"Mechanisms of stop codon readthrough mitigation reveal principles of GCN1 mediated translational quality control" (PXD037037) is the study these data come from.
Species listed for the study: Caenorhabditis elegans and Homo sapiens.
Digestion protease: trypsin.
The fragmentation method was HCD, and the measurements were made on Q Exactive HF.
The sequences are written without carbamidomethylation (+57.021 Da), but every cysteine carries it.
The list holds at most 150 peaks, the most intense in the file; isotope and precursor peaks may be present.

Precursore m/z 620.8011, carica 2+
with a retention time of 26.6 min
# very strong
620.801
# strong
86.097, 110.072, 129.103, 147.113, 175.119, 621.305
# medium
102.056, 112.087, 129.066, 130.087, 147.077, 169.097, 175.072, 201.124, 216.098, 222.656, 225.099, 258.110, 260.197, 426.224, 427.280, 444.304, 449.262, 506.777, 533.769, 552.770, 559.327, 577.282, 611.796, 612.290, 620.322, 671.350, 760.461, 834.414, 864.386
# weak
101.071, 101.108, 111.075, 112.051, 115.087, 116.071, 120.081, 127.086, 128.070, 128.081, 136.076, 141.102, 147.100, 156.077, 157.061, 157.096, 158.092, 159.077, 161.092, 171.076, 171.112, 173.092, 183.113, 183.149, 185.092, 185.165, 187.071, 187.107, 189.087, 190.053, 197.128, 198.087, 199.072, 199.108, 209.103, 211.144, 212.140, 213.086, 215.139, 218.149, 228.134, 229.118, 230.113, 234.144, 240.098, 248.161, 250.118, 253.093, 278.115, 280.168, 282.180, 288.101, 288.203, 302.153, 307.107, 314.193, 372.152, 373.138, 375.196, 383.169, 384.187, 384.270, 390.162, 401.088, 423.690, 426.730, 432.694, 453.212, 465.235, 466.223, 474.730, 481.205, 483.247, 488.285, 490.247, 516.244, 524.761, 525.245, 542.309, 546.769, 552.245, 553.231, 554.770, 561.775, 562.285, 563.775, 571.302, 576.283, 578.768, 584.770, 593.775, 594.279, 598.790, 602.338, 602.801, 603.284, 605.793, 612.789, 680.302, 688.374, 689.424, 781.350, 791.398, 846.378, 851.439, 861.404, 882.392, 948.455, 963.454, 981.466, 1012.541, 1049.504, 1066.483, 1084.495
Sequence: SSTNYEDIRR
Reliability: 0.99
Formula: C50H81N17O20
Calculated mass: 1239.5844 Da
Explained intensity: 46%
Bond coverage: 8 of 9
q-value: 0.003
Protein: OCIA domain-containing protein (CELE_F48C1.6, O01572)
Species: Caenorhabditis elegans
Measured neutral mass: 1239.588 Da
Matched peaks:
  86.097 immonium L/I
  102.056 immonium E
  112.087 immonium R-17
  136.076 immonium Y
  147.077 a2
  157.061 b2-18
  158.092 y1-17
  175.072 b2
  175.119 y1
  258.110 b3-18
  314.193 y2-17
  372.152 b4-18
  373.138 b4-17
  390.162 b4
  426.224 y6(2+)
  426.730 y6(2+) iso1
  427.280 y3-17
  444.304 y3
  474.730 y7-17(2+)
  483.247 y7(2+)
  524.761 y8-18(2+)
  533.769 y8(2+)
  542.309 y4-17
  553.231 b5
  559.327 y4
  577.282 y9(2+)
  611.796 p-18(2+)
  612.290 p-17(2+)
  612.789 p-17(2+) iso1
  620.801 p(2+)
  621.305 p(2+) iso1
  671.350 y5-17
  688.374 y5
  834.414 y6-17
  851.439 y6
  948.455 y7-17
  1049.504 y8-17
  1066.483 b9
Further peaks fit a co-eluting peptide: VEDHAQTTVIK, 2+, precursor 620.83. Ions: y1 147.113, b2 229.118, y2 260.197, b4 481.205, b5 552.245, b6 680.302, y6 689.424, y7 760.461, b7 781.350, b8 882.392, b9 981.466, y9 1012.541